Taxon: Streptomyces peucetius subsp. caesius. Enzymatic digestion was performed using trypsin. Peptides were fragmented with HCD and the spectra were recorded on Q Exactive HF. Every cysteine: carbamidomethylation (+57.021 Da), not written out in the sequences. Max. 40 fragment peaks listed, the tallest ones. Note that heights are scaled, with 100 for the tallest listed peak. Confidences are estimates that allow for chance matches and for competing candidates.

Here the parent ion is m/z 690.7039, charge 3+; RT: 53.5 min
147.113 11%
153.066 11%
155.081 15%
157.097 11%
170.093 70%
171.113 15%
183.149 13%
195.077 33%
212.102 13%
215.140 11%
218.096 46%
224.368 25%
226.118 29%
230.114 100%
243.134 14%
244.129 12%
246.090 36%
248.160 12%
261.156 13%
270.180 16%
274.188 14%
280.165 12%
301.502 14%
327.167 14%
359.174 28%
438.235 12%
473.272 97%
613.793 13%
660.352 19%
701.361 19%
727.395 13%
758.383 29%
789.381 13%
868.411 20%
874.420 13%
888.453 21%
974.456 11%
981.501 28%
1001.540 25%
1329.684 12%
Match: TQIGVLEDNVLVEHYVNK
Chance of being right: 90%
PTMs: none; Molecular formula: C92H148N24O30; Bond coverage: 8 of 17; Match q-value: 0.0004; Protein match: Rne/Rng family ribonuclease (OGH68_11815, A0ABY6I5J3); Position in protein: 678-695; Measured neutral mass: 2069.090 Da; Order taken from the database: T1-Q2, I3-E7, D8-V10, H14-V16
Fragment ions:
147.11,y1
212.10,b2-H2O
230.11,b2
244.13,y2-NH3
261.16,y2
270.18,internal IGV
660.35,y5
789.38,y6
888.45,y7
1001.54,y8
1329.68,y11